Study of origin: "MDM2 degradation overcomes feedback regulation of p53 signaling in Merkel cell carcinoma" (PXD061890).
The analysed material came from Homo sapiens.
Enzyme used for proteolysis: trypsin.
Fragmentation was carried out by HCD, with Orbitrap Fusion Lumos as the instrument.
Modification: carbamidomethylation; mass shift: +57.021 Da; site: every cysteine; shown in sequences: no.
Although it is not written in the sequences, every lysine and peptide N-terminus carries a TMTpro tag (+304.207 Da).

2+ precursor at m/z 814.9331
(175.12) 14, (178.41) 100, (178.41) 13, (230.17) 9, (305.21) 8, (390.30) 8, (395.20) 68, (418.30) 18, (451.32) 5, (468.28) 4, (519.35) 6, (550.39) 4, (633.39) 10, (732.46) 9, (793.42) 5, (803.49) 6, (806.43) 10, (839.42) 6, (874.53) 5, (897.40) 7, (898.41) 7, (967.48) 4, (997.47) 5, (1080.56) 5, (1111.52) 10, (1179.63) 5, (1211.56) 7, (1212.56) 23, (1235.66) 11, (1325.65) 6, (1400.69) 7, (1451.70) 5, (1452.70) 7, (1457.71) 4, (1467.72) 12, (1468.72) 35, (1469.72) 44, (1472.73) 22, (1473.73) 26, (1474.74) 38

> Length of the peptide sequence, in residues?
It contains 13 residues.

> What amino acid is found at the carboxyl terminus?
That is arginine (R).

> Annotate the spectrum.
175.12 [y1+] | 395.20 [y3+] | 897.40 [y9+] | 1211.56 [y12+] | 418.30 [b1+] | 519.35 [b2+] | 633.39 [b3+] | 732.46 [b4+] | 803.49 [b5+] | 874.53 [b6+] | 390.30 [a1+] | 305.21 [tag ion] | 898.41 [y9+ isotope]

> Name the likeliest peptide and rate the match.
LTNVAATSGDGYR
Confidence in the match: almost certain

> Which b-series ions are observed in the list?
b1, b2, b3, b4, b5 and b6.

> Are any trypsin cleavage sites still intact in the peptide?
Count: 0.

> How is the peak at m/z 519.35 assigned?
Ion b2+ is the peak at m/z 519.35: the first 2 residues (LT), charge 1+.